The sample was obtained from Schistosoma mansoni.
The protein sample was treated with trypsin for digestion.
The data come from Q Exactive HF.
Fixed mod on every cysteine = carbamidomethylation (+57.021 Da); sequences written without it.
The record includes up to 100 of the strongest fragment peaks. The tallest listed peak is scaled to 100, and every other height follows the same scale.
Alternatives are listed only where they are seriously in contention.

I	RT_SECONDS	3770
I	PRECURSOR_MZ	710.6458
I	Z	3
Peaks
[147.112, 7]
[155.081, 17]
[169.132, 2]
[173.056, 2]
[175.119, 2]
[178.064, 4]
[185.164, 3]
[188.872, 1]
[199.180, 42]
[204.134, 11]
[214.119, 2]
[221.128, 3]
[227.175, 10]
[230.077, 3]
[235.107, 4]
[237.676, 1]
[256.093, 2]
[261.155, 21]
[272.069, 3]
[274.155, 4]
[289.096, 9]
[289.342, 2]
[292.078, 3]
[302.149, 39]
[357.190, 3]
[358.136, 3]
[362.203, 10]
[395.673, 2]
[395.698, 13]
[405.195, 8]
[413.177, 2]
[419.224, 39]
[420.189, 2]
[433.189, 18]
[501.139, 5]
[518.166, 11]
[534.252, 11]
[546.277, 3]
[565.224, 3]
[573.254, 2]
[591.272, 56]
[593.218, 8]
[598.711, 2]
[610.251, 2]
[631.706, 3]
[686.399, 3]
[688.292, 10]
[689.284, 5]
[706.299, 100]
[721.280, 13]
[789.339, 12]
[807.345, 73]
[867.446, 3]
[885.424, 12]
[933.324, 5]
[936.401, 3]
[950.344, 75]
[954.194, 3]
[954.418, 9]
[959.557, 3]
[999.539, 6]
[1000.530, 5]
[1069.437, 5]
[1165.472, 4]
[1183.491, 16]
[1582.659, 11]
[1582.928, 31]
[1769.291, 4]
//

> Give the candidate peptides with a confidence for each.
IIPGFMCQGGDFTN[+0.9840]GDGTGGK (0.99)

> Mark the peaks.
706.299: y8+; 807.345: y9+; 591.272: y7+; 199.180: a2+; 419.224: y5+; 302.149: internal PGF; 261.155: y3+; 433.189: internal PGFM; 155.081: internal PG; 1183.491: y13+; 721.280: internal PGFMCQ; 789.339: y9-H2O+; 534.252: y6+; 204.134: y2+; 688.292: y8-H2O+; 362.203: y4+; 227.175: b2+; 954.418: y10+; 289.096: internal CQ; 593.218: internal PGFMC; 147.112: y1+; 1069.437: y11+; 1165.472: y13-H2O+; 230.077: internal GGD; 936.401: y10-H2O+; 292.078: internal MC; 358.136: internal QGGD; 173.056: internal GD

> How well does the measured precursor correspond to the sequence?
The computed m/z is 710.6471; the error is therefore -1.8 ppm.

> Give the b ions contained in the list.
b2.

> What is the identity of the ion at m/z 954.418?
m/z 954.418, ion y10+, the last 10 residues (FTNGDGTGGK), charge 1+.

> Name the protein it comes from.
Peptidyl-prolyl cis-trans isomerase (Q26565), residues 54 to 74.